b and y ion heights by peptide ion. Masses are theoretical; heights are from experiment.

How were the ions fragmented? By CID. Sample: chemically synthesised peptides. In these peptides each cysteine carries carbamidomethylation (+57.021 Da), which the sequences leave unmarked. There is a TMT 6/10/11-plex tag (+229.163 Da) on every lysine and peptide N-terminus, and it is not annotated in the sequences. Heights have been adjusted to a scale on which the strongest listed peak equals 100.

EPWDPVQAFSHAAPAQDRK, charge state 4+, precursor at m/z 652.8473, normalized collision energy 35
266.692 5 y2^2
359.213 11 b1
376.276 10 y1
408.233 15 y9^3
423.753 1 y5^2
437.244 7 y10^3
456.266 2 b2
472.280 14 y6^2
486.267 11 y11^3
507.798 17 y7^2
509.946 10 y12^3
532.377 8 y2
543.317 32 y8^2
552.632 10 y13^3
585.655 8 y14^3
611.846 58 y9^2
618.006 100 y15^3
642.345 13 b3
655.362 4 y10^2
656.348 2 y16^3
718.375 3 y17^3
728.897 48 y11^2
745.038 3 b18^3
750.725 22 y18^3
757.372 84 b4
762.378 9 b11^2
764.415 49 y12^2
775.462 3 y4
797.896 10 b12^2
828.444 38 y13^2
833.415 7 b13^2
846.500 2 y5
854.425 4 b5
877.979 3 y14^2
881.941 2 b14^2
917.460 1 b15^2
926.505 10 y15^2
943.552 8 y6
953.493 15 b6
984.018 2 y16^2
1014.589 4 y7
1081.552 4 b7
1085.626 2 y8
1152.589 4 b8
1299.657 2 b9
1386.689 1 b10

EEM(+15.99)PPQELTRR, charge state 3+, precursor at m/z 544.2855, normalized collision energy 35
273.180 50 y4^2
488.255 50 b2
498.783 50 y8^2
635.291 100 b3
728.869 100 b10^2

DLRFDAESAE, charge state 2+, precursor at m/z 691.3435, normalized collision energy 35
219.098 1 y2
306.130 1 y3
345.197 37 b1
435.172 1 y4
438.742 100 b5^2
458.281 4 b2
474.261 11 b6^2
506.209 1 y5
538.782 54 b7^2
582.298 46 b8^2
614.382 3 b3
617.817 50 b9^2
761.451 1 b4
876.478 9 b5
924.406 3 y8
947.515 2 b6
1037.490 43 y9
1076.557 5 b7
1163.589 3 b8
1234.627 2 b9

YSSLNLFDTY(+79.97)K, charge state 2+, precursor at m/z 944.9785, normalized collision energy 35
376.276 13 y1
393.234 14 b1
480.266 11 b2
567.298 14 b3
619.305 10 y2
661.833 1 y8^2
680.382 17 b4
720.353 98 y3
794.425 34 b5
835.380 30 y4
907.509 37 b6
982.448 31 y5
1054.577 29 b7
1095.532 20 y6
1169.604 100 b8
1209.575 23 y7
1270.652 6 b9
1322.660 10 y8
1409.692 10 y9
1496.724 15 y10
1513.681 4 b10

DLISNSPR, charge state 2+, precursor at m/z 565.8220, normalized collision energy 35
175.119 10 y1
237.127 1 y4^2
272.172 25 y2
280.643 2 y5^2
345.197 97 b1
359.204 11 y3
458.281 72 b2
473.247 12 y4
560.279 40 y5
571.365 47 b3
658.397 29 b4
673.363 45 y6
772.440 47 b5
786.447 100 y7
859.472 96 b6
956.525 16 b7

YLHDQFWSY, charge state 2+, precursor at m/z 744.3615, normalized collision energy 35
269.113 1 y2
379.705 3 b4^2
393.234 3 b1
443.735 36 b5^2
455.193 6 y3
506.318 6 b2
517.269 100 b6^2
602.261 5 y4
610.309 81 b7^2
643.377 11 b3
653.825 66 b8^2
730.320 3 y5
758.403 18 b4
845.346 1 y6
886.462 21 b5
982.405 3 y7
1033.530 37 b6
1095.489 1 y8
1219.610 3 b7

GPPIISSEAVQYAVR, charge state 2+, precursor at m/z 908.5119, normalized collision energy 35
274.187 1 y2
287.192 11 b1
345.224 5 y3
384.244 6 b2
481.297 1 b3
508.288 6 y4
594.381 46 b4
636.346 12 y5
707.465 37 b5
716.893 3 y13^2
735.415 10 y6
765.420 100 y14^2
794.497 14 b6
806.452 40 y7
881.529 4 b7
935.495 9 y8
1010.572 19 b8
1022.527 22 y9
1081.609 20 b9
1109.559 69 y10
1180.677 18 b10
1222.643 47 y11
1308.736 12 b11
1335.727 6 y12
1432.779 20 y13
1471.799 7 b12
1529.832 38 y14
1542.837 6 b13
1641.905 10 b14

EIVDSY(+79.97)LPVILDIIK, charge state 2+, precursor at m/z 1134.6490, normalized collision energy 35
359.213 19 b1
376.276 56 y1
472.297 42 b2
489.360 22 y2
521.857 6 y7^2
570.384 13 y8^2
571.365 29 b3
602.444 57 y3
626.926 3 y9^2
686.392 100 b4
717.471 33 y4
748.441 7 y10^2
773.424 22 b5
791.957 9 y11^2
830.555 34 y5
849.470 25 y12^2
899.004 23 y13^2
943.639 44 y6
955.546 11 y14^2
1016.454 43 b6
1042.707 49 y7
1139.760 36 y8
1226.591 8 b8
1252.844 29 y9
1325.659 27 b9
1438.743 21 b10
1495.874 14 y10
1551.827 6 b11
1582.906 52 y11
1666.854 37 b12
1697.933 19 y12
1779.938 7 b13
1797.001 13 y13
1893.022 11 b14
1910.085 9 y14

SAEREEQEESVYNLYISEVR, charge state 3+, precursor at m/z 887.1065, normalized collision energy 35
274.187 6 y2
401.716 2 b5^2
466.238 8 b6^2
490.262 4 y4
517.282 4 b3
530.267 4 b7^2
594.788 14 b8^2
603.346 6 y5
659.310 18 b9^2
702.826 18 b10^2
752.360 18 b11^2
766.409 12 y6
802.426 2 b5
833.892 29 b12^2
864.926 4 y14^2
879.493 8 y7
890.913 12 b13^2
931.468 10 b6
947.455 27 b14^2
993.536 10 y8
1028.987 100 b15^2
1072.019 6 y17^2
1085.529 8 b16^2
1129.045 6 b17^2
1156.600 14 y9
1172.059 2 y19^2
1188.569 2 b8
1193.566 12 b18^2
1243.100 8 b19^2
1255.668 2 y10
1317.612 2 b9
1342.700 8 y11
1471.743 2 y12

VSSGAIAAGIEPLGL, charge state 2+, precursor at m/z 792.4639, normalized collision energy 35
302.207 3 y3
329.239 2 b1
399.260 45 y4
528.303 58 y5
631.361 5 b5
641.387 8 y6
698.408 47 y7
744.445 26 b6
769.445 23 y8
815.482 26 b7
840.483 23 y9
886.520 46 b8
943.541 8 b9
953.567 3 y10
1056.625 100 b10
1168.657 2 y13
1185.668 86 b11
1255.689 2 y14

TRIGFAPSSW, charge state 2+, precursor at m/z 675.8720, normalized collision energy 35
205.097 10 y1
292.129 31 y2
331.218 5 b1
379.161 4 y3
402.750 11 b5^2
438.269 28 b6^2
476.214 67 y4
487.319 34 b2
510.767 3 y9^2
530.311 49 b8^2
547.251 16 y5
573.827 99 b9^2
600.403 4 b3
657.424 18 b4
804.493 25 b5
864.425 3 y8
875.530 100 b6
972.583 1 b7
1020.526 9 y9
1059.615 19 b8
1146.647 13 b9

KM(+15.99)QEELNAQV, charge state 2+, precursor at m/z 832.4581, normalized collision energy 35
560.807 11 b5^2
587.428 5 b1
617.349 11 b6^2
674.371 42 b7^2
709.889 50 b8^2
734.464 3 b2
773.919 100 b9^2
991.565 3 b4
1120.607 3 b5
1233.691 5 b6
1418.771 5 b8